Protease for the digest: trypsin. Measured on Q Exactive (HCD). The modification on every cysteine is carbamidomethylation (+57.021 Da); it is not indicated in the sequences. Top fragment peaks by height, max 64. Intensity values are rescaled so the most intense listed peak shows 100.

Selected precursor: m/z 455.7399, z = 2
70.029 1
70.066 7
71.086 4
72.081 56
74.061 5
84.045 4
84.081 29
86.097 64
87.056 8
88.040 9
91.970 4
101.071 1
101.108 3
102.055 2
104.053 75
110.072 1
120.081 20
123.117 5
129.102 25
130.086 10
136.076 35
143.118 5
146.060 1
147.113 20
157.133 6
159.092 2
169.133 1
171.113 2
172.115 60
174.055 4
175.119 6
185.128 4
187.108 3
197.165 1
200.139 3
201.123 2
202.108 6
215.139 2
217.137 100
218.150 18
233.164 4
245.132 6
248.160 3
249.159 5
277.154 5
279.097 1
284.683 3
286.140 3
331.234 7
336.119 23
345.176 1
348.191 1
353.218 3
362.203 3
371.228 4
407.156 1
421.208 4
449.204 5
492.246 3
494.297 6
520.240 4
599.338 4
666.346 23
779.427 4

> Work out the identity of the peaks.
147.113 y_1 +K, 218.150 y_2 +A, 331.234 y_3 +L, 494.297 y_4 +Y, 666.346 y_6 +GD, 779.427 y_7 +I, 245.132 b_2 +MI, 129.102 y_1-18, 130.086 y_1-17, 200.139 y_2-18, 201.123 y_2-17, 217.137 a_2, 143.118 IG-28 internal, 157.133 LA-28 internal, 171.113 IG internal, 185.128 LA internal, 249.159 YL-28 internal, 277.154 YL internal, 279.097 DY internal, 286.140 IGD internal, 336.119 GDY internal, 348.191 YLA internal, 449.204 IGDY internal, 84.081 K-17 immonium, 86.097 L/I immonium, 88.040 D immonium, 101.108 K immonium, 104.053 M immonium, 136.076 Y immonium

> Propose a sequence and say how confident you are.
MIGDYLAK (confident)

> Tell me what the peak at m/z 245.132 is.
m/z 245.132 is identified as b_2, representing the first 2 residues (MI), charge 1+.